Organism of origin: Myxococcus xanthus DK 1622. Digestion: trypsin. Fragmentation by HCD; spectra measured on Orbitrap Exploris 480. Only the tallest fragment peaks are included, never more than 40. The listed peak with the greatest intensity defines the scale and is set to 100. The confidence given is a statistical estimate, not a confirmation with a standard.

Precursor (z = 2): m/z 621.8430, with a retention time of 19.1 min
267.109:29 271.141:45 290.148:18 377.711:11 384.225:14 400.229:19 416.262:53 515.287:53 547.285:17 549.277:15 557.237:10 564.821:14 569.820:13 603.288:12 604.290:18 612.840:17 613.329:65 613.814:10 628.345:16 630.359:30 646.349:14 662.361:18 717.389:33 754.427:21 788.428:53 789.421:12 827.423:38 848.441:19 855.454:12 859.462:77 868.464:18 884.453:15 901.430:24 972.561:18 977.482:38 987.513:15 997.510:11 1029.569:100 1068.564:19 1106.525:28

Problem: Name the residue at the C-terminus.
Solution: Arginine (R)

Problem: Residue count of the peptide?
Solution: A total of 11 residues.

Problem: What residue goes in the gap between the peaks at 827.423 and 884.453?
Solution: The spacing of 57.030 matches glycine (G), whose residue mass is 57.021.

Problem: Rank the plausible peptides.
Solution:
#1 VRELDVDGLAR [almost certain]

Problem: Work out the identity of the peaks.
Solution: [(416.262, "y4"), (612.840, "prec-H2O²⁺"), (613.329, "b5"), (630.359, "y6"), (827.423, "b7"), (884.453, "b8"), (987.513, "y9"), (1068.564, "b10")]

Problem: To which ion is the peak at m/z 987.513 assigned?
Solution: It is y9 at m/z 987.513: the last 9 residues (ELDVDGLAR), charge 1+.

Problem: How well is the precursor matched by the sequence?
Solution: From the calculated m/z, 621.8437, an error of -1.1 ppm follows.

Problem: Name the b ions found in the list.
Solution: b5, b7, b8 and b10.

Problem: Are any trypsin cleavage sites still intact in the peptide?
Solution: 1, namely after R2.